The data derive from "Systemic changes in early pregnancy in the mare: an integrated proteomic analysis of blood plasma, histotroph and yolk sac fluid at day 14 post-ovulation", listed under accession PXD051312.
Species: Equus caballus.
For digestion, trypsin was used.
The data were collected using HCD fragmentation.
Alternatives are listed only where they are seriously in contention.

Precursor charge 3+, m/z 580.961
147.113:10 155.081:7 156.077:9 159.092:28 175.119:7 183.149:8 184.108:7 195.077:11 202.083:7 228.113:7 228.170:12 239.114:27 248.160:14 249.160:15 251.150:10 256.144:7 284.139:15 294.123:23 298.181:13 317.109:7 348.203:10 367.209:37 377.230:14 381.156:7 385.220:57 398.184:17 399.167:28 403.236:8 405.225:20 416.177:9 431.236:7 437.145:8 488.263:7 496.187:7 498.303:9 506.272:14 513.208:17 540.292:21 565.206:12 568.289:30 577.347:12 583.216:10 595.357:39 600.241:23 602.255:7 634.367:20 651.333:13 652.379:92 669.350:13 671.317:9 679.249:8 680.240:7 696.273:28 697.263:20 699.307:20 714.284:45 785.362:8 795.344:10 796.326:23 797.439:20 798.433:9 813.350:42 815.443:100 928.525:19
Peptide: NPWDSNVLYGPLHTK
Probability correct: 70%
Other candidates: PNWDSNVLYGPLHTK [25%]
The order of two neighbouring residues is in doubt.
Observed mass: 1739.861 Da
Fragment ions (top candidate): y1 147.113, int. GP 155.081, Imm-W 159.092, a2 184.108, b2-NH3 195.077, int. SN 202.083, int. HT 239.114, y2 248.160, int. LH 251.150, int. PW-CO 256.144, int. PW 284.139, y5(2+) 298.181, int. DSN 317.109, int. PLH 348.203, y3-H2O 367.209, b3-NH3 381.156, y3 385.220, b3 398.184, int. PWD 399.167, int. GPLH 405.225, int. DSNV 416.177, b4-NH3 496.187, y4 498.303, b4 513.208, y5-H2O 577.347, b5-NH3 583.216, y5 595.357, b5 600.241, y6-H2O 634.367, y6 652.379, b6-H2O 696.273, b6-NH3 697.263, int. PWDSNV 699.307, b6 714.284, a7 785.362, b7-H2O 795.344, b7-NH3 796.326, b7 813.350, y7 815.443, y8 928.525